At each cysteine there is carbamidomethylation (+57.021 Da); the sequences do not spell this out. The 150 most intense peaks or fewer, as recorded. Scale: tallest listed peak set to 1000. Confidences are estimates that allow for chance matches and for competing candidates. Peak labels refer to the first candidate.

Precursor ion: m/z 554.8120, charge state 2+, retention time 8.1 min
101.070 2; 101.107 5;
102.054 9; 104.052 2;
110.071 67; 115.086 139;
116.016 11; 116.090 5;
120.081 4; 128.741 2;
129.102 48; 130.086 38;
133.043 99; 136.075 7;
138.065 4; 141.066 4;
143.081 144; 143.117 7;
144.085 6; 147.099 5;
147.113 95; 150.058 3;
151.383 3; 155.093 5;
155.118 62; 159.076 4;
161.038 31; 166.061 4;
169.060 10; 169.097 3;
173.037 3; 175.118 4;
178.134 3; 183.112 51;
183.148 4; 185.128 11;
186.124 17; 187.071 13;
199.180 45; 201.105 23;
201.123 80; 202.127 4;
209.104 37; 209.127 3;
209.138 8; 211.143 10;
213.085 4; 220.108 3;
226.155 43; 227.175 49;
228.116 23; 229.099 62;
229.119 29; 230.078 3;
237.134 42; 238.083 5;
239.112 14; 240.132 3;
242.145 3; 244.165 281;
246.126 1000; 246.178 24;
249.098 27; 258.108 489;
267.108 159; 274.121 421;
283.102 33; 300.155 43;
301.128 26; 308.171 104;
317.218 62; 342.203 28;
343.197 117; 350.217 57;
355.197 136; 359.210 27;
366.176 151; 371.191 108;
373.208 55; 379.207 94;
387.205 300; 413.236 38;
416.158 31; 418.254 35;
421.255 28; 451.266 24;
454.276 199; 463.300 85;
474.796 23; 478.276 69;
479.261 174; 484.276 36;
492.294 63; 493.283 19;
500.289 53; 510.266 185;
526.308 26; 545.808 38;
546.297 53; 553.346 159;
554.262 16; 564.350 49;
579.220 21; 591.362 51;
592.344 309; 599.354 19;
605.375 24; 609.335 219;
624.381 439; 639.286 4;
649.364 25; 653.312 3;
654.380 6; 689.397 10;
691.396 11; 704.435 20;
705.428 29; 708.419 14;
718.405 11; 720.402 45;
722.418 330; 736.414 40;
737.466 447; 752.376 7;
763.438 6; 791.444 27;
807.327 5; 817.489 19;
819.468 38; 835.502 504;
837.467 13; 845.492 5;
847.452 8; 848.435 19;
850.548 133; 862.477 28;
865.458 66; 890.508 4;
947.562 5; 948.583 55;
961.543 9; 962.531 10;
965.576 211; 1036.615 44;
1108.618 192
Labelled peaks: 147.113 y1 +K | 244.165 y2 +P | 373.208 y3 +E | 510.266 y4 +H | 609.335 y5 +V | 722.418 y6 +L | 835.502 y7 +L | 418.254 y7(2+) | 948.583 y8 +L | 474.796 y8(2+) | 274.121 b2 +CL | 387.205 b3 +L | 500.289 b4 +L | 599.354 b5 +V | 736.414 b6 +H | 865.458 b7 +E | 129.102 y1-H2O | 130.086 y1-NH3 | 226.155 y2-H2O | 355.197 y3-H2O | 817.489 y7-H2O | 718.405 b6-H2O | 847.452 b7-H2O | 133.043 a1 | 246.126 a2 | 359.210 a3 | 708.419 a6 | 837.467 a7 | 545.808 precursor-H2O(2+) | 546.297 precursor-NH3(2+) | 1108.618 precursor | 199.180 int LL-CO | 209.138 int VH-CO | 227.175 int LL | 237.134 int VH | 239.112 int HE-CO | 249.098 int HE-H2O | 267.108 int HE | 350.217 int LVH | 366.176 int VHE | 463.300 int LLVH | 479.261 int LVHE | 101.107 K immonium | 102.054 E immonium | 110.071 H immonium
Suggested sequence: CLLLVHEPK, 0.99
PTMs: only the fixed ones | Chemical formula: C50H85N13O13S | Share of listed intensity explained: 53% | Cleavages seen: 8 of 8 | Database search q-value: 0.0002 | Measured neutral mass: 1107.609 Da | Residues the ladder does not order: none

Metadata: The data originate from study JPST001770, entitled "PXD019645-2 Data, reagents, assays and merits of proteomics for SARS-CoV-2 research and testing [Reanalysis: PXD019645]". Proteins were proteolysed with trypsin. Mass spectrometer used: Orbitrap Fusion Lumos.